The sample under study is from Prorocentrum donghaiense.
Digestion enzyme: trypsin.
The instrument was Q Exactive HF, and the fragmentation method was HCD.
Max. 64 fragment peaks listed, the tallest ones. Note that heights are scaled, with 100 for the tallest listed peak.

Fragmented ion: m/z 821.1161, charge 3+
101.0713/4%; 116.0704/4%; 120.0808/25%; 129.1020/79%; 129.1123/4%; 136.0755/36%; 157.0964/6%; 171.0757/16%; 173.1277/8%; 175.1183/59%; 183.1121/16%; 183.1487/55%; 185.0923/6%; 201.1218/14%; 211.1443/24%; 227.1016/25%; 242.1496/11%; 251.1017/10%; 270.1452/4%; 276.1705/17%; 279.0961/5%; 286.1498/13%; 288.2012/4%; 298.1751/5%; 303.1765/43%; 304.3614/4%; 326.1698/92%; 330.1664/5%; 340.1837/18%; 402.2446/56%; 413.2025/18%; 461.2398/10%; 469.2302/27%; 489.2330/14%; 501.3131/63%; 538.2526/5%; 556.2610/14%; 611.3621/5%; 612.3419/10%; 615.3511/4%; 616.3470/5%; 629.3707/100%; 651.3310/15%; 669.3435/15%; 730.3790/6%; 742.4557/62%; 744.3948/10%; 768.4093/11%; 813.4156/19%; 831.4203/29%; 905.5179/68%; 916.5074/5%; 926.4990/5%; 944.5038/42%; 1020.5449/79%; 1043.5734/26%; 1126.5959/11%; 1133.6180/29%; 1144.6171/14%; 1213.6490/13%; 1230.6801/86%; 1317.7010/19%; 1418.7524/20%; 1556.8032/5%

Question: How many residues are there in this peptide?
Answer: It has 21 residues.

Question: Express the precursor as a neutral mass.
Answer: The m/z less the proton mass (1.00728), all multiplied by 3, is 2460.326 Da.

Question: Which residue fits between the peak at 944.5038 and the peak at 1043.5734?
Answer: The gap is 99.0696, which matches valine (V), residue mass 99.0684.

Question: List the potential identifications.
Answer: KFPELESIVTSPLDYLQVVQR
Match confidence: very high, 99%

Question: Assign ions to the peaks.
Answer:
  101.07 imm(Q)
  120.08 imm(F)
  129.11 imm(R)
  136.08 imm(Y)
  157.10 int. SP-CO
  173.13 int. SI-CO
  175.12 y1
  183.11 int. SI-H2O
  183.15 int. PL-CO
  185.09 int. SP
  201.12 int. SI
  211.14 int. PL
  227.10 int. PE
  242.15 int. LQ
  251.10 int. DY-CO
  276.17 b2
  279.10 int. DY
  286.15 y2-NH3
  298.18 int. SPL
  303.18 y2
  326.17 int. PLD
  330.17 int. LES
  340.18 int. PEL
  402.24 y3
  413.20 int. SPLD
  469.23 int. PELE
  489.23 int. PLDY
  501.31 y4
  556.26 int. PELES
  612.34 y5-NH3
  615.35 b5
  629.37 y5
  669.34 int. PELESI
  730.38 int. PLDYLQ
  742.46 y6
  744.39 b6
  813.42 b7-H2O
  831.42 b7
  905.52 y7
  916.51 a8
  926.50 b8-H2O
  944.50 b8
  1020.54 y8
  1043.57 b9
  1133.62 y9
  1144.62 b10
  1213.65 b11-H2O
  1230.68 y10
  1317.70 y11
  1418.75 y12
  1556.80 b14

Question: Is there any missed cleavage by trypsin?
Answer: The sequence shows 1: after K1.

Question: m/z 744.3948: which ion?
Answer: Peak at m/z 744.3948, assigned b6: the first 6 residues (KFPELE), charge 1+.

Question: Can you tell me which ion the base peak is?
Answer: m/z 629.3707 corresponds to y5, i.e. the last 5 residues (QVVQR), charge 1+.

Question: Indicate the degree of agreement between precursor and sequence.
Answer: m/z (calc) = 821.1161; error = 0.0 ppm.